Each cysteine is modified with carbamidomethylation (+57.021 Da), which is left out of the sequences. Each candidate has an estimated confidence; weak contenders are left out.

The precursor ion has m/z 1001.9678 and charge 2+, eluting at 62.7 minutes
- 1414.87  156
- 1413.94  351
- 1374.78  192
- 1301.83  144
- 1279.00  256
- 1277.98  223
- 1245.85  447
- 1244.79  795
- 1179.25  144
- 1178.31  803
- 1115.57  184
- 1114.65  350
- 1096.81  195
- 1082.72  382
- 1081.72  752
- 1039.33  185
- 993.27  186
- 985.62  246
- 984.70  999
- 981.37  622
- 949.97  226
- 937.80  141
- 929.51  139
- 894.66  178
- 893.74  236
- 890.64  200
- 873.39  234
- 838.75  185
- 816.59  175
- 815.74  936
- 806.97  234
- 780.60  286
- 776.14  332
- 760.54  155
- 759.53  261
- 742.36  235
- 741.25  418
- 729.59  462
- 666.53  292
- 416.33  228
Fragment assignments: 416.33: y3 | 666.53: y5 | 729.59: y12^2 | 759.53: b7 | 760.54: b7 iso1 | 780.60: y6 | 815.74: y14^2 | 873.39: y15^2 | 893.74: y7 | 937.80: y16^2 | 993.27: parent-H2O^2 | 1081.72: y9 | 1082.72: y9 iso1 | 1244.79: y10 | 1245.85: y10 iso1
Likeliest peptide: EEDGDNVYGMLNHILQR (confidence 99%)
Modifications: none; Formula: C84H131N25O30S; Calculated mass: 2001.9214 Da; Mass error: -0.2 ppm; Share of listed intensity explained: 44%; Backbone bonds with an ion: 10 of 16; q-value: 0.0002

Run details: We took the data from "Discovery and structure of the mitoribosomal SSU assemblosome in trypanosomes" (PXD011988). The sample material stems from Trypanosoma brucei brucei TREU927. Experimental condition: strain: TREU927; material: affinity-purified mitoribosomal small subunit assembly intermediate. Protein cleavage by trypsin. Data were collected on LTQ Orbitrap Elite. Low-resolution MS/MS; allow 0.5 m/z on fragment masses.